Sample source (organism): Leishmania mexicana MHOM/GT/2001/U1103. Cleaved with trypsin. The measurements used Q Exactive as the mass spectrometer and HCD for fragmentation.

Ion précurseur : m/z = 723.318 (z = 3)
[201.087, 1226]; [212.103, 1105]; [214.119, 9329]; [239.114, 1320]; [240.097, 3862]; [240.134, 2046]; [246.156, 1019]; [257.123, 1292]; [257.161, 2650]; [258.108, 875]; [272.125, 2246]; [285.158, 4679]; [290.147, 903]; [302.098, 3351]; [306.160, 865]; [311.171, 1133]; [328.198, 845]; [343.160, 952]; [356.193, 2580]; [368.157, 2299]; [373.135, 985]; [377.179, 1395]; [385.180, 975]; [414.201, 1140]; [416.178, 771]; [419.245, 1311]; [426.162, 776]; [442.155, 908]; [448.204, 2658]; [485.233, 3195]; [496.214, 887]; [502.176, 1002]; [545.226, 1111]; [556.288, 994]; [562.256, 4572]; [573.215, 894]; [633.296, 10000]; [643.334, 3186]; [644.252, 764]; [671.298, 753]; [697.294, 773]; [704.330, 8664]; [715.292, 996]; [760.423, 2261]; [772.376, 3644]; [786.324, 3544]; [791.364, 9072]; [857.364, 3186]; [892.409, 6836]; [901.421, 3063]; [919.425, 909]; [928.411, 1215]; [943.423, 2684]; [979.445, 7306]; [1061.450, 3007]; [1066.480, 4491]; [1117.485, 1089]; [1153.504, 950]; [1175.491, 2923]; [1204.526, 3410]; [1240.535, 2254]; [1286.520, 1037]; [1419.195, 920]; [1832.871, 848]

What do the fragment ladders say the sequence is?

Precursor at m/z 723.318 and 3+, hence neutral mass 2166.932 Da.

For the y series, read from the C-terminus and start from water plus a proton (19.018):
y2 290.147: +271.129 = maybe D + R; order not shown
y3 377.179: +87.032 = S
y5 562.256: +185.077 = maybe A + N, or G + Q; order not shown
y6 633.296: +71.040 = A
y7 704.330: +71.034 = A
y8 791.364: +87.034 = S
y9 892.409: +101.045 = T
y10 979.445: +87.036 = S
y11 1066.480: +87.035 = S
y12 1153.504: +87.024 = S
y13 1240.535: +87.031 = S
Last y ion to whole peptide (MH+): 927.40 = residues not identified by this step

The b ladder begins at 1.007 (a proton) and is read from the N-terminus:
b ion 214.119: +213.112 = maybe G + R, or N + V; order not shown
b ion 285.158: +71.039 = A
b ion 356.193: +71.035 = A
b ion 485.233: +129.040 = E
b ion 671.298: +186.065 = maybe W, or A + D, or E + G; order not shown
b ion 786.324: +115.026 = D
b ion 857.364: +71.040 = A
b ion 928.411: +71.047 = A

That gives <gap 213.112>AAE<gap 186.065>DAASSSSTSAA<gap 185.077>S<gap 271.129>; these steps do not settle the rest.

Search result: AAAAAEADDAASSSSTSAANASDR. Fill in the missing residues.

- AAA: calculated 213.111, observed 213.112
- AD: calculated 186.064, observed 186.065
- NA: calculated 185.080, observed 185.077
- DR: calculated 271.128, observed 271.129
Its calculated mass is 2166.926 Da, and the precursor gives 2166.932.

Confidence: high
Assignments: y(2) at 290.147 | y(3) at 377.179 | y(5) at 562.256 | y(6) at 633.296 | y(7) at 704.330 | y(8) at 791.364 | y(9) at 892.409 | y(10) at 979.445 | y(11) at 1066.480 | y(12) at 1153.504 | y(13) at 1240.535 | b(3) at 214.119 | b(4) at 285.158 | b(5) at 356.193 | b(6) at 485.233 | b(8) at 671.298 | b(9) at 786.324 | b(10) at 857.364 | b(11) at 928.411 | y(5)-NH3 at 545.226 | a(4) at 257.161 | a(5) at 328.198 | internal-AE at 201.087 | internal-AAN at 257.123 | internal-DAA at 258.108 | internal-AAE at 272.125 | internal-ADD at 302.098 | internal-AAAE at 343.160 | internal-ADDA at 373.135